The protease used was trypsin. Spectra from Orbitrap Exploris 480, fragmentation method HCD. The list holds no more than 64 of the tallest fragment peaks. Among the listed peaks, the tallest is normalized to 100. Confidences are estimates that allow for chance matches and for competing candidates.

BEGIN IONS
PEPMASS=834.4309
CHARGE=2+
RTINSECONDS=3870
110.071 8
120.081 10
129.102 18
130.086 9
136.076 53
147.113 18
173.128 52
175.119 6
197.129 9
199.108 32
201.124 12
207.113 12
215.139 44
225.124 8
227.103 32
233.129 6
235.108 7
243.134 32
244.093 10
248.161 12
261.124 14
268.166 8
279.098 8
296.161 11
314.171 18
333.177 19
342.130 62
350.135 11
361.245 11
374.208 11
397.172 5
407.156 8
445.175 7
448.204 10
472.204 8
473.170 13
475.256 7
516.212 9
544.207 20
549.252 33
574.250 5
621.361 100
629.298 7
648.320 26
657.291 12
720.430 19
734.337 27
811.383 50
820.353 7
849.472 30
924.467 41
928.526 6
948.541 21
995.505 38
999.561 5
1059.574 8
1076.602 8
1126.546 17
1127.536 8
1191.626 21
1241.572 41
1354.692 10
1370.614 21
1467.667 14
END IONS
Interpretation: ELAYDQVEVPYLTK
Estimated confidence: firm
Other possibilities: none found
Share of listed intensity explained: 43%
Backbone bonds with an ion: 11 of 13
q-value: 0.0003
Neutral mass: 1666.847 Da
Identified fragments:
129.102  y1-H2O
130.086  y1-NH3
136.076  imm Y
147.113  y1
215.139  a2
225.124  b2-H2O
243.134  b2
248.161  y2
296.161  b3-H2O
314.171  b3
350.135  int(AYD)
361.245  y3
374.208  int(PYL)
407.156  int(YDQ)
472.204  int(DQVE)
475.256  int(PYLT)
574.250  b5-H2O
621.361  y5
720.430  y6
849.472  y7
948.541  y8
1059.574  y9-NH3
1076.602  y9
1126.546  b10-H2O
1127.536  b10-NH3
1191.626  y10
1354.692  y11
Probable co-eluting peptide: SLPEDMALYVTDGEK, charge 2, m/z 834.40; its peaks: b2 201.124, y3 333.177, y4 448.204, y5 549.252, y6 648.320, y7 811.383, y8 924.467, y9 995.505, y11 1241.572, y12 1370.614, y13 1467.667